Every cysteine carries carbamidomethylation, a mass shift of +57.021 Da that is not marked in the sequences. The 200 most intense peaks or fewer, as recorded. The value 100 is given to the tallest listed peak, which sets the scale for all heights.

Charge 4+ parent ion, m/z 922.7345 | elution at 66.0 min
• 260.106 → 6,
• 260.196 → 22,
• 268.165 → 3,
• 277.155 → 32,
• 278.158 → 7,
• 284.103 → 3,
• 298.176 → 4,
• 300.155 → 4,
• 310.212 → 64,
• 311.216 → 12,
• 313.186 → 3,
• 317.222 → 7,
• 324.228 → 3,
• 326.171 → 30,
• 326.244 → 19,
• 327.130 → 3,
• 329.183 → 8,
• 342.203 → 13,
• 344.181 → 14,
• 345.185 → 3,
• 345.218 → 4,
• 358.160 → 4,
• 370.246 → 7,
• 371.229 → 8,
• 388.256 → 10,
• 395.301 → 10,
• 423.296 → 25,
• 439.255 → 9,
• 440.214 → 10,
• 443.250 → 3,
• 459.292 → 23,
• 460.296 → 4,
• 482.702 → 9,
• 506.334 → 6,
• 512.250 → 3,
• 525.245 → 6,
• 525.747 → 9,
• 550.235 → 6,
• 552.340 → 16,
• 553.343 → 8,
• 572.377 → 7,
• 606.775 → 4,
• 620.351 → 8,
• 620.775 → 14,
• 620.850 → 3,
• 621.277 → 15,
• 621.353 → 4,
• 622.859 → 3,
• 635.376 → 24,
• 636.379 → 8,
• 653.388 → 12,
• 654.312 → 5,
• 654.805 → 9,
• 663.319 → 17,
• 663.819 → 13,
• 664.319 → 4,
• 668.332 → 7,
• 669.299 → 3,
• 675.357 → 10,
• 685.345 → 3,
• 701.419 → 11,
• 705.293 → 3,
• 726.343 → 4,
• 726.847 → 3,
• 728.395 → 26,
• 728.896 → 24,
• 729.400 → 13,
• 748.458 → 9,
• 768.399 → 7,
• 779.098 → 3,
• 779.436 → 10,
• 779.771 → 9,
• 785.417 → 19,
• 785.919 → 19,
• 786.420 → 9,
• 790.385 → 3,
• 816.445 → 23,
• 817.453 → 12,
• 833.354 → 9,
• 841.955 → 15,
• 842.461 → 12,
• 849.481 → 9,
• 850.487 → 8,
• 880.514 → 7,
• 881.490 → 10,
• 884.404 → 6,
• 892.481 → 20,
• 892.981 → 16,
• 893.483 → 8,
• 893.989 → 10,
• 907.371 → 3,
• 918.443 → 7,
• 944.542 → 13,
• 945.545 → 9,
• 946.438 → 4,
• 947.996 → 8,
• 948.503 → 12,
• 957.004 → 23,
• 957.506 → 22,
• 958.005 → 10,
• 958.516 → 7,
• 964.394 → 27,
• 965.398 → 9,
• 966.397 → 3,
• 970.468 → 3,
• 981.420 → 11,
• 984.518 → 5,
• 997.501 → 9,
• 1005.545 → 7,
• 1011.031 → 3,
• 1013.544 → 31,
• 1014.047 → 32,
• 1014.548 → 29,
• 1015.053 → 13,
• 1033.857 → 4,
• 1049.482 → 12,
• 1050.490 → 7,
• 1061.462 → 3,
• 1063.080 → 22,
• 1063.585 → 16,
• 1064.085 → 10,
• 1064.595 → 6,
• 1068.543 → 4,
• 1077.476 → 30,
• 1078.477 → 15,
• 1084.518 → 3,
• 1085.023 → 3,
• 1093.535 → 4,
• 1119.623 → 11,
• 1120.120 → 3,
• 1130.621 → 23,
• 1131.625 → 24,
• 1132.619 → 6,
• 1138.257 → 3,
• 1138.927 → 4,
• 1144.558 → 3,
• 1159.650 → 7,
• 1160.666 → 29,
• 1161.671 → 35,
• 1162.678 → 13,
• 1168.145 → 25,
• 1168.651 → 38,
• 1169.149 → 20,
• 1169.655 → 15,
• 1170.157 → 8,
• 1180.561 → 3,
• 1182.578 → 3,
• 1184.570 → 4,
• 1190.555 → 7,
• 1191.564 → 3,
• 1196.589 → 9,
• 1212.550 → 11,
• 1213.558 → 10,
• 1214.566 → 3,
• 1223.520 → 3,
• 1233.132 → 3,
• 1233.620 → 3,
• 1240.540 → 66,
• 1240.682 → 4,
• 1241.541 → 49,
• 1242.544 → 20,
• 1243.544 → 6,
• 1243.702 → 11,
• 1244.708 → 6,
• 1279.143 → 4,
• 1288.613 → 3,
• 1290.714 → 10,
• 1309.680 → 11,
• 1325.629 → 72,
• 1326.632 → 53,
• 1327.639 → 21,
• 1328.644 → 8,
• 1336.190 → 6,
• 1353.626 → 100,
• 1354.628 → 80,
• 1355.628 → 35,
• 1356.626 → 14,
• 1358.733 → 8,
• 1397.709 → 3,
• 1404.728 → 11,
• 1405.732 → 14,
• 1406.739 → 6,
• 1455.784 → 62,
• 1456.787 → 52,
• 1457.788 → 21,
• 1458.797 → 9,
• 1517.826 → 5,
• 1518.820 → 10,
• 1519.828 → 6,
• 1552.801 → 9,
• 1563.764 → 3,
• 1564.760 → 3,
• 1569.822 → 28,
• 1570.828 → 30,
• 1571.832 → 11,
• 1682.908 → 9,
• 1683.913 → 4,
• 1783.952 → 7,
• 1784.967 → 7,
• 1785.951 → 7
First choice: YIMQDDRFNGIPLVLETINPDIWKDEIAQLK
Chance of being right: 99%
Alternative assignments: -
Modified residues: none
Calculated monoisotopic mass: 3686.9018 Da
Precursor mass error: +1.9 ppm
Matched intensity: 72%
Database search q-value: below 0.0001
Source protein: Probable endonuclease 4 (nfo, B6EKY4)
Position in protein: 246-276
Organism: Aliivibrio salmonicida
Residues the ladder does not order: Y1-I2, M3-G10, L30-K31
Annotation:
int MQ 260.11
y2 260.20
int GIP 268.17
b2 277.16
b2+i 278.16
int PLV 310.21
int PLV+i 311.22
int IAQ 313.19
int IPL 324.23
int PDI 326.17
int NPD 327.13
int TIN 329.18
int VLE 342.20
int LET 344.18
int LET+i 345.19
int DEI 358.16
y3-H2O 370.25
y3-NH3 371.23
y3 388.26
int IPLV 423.30
int INPD 440.21
int VLET 443.25
y4 459.29
y4+i 460.30
int PDIW 512.25
int PLVLE 552.34
int PLVLE+i 553.34
y5 572.38
b10^2 620.78
b10^2+i 621.28
int PLVLET 653.39
y6 701.42
y12^2 728.40
y12^2+i 728.90
y12^2+2i 729.40
y20^3 779.10
y13^2 785.42
y13^2+i 785.92
y13^2+2i 786.42
y7 816.45
y7+i 817.45
y14^2 841.96
y14^2+i 842.46
y15^2 892.48
y15^2+i 892.98
y15^2+2i 893.48
y15^2+3i 893.99
y8 944.54
y8+i 945.55
y16-H2O^2 948.00
y16-H2O^2+i 948.50
y16^2 957.00
y16^2+i 957.51
y16^2+2i 958.01
y17^2 1013.54
y17^2+i 1014.05
y17^2+2i 1014.55
y17^2+3i 1015.05
y18^2 1063.08
y18^2+i 1063.59
y18^2+2i 1064.09
y18^2+3i 1064.60
y19^2 1119.62
y19^2+i 1120.12
y9 1130.62
y9+i 1131.63
y9+2i 1132.62
y20^2 1168.15
y20^2+i 1168.65
y20^2+2i 1169.15
y20^2+3i 1169.66
a10 1212.55
a10+i 1213.56
a10+2i 1214.57
b10-NH3 1223.52
b10 1240.54
b10+i 1241.54
b10+2i 1242.54
b10+3i 1243.54
y10 1243.70
y10+i 1244.71
a11 1325.63
a11+i 1326.63
a11+2i 1327.64
a11+3i 1328.64
b11 1353.63
b11+i 1354.63
b11+2i 1355.63
b11+3i 1356.63
y11 1358.73
y12 1455.78
y12+i 1456.79
y12+2i 1457.79
y12+3i 1458.80
y13-NH3 1552.80
b13 1563.76
b13+i 1564.76
y13 1569.82
y13+i 1570.83
y13+2i 1571.83
y14 1682.91
y14+i 1683.91
y15 1783.95
y15+i 1784.97
Looks chimeric with: VLILDEPTLGLDLLYR (2+, m/z 922.03): b3 326.24, y7 849.48, y10 1160.67, y12 1404.73, y13 1517.83

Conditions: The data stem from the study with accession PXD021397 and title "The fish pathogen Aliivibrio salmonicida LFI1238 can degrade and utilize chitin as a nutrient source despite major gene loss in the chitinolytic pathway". Taxonomy: Aliivibrio salmonicida LFI1238. Recorded for this sample: strain: LFI1238; medium: minimal medium with 1% beta-chitin as sole carbon source; time: mid-exponential phase. The proteins were cleaved with trypsin. Instrument used: Q Exactive. Fragmentation used: HCD.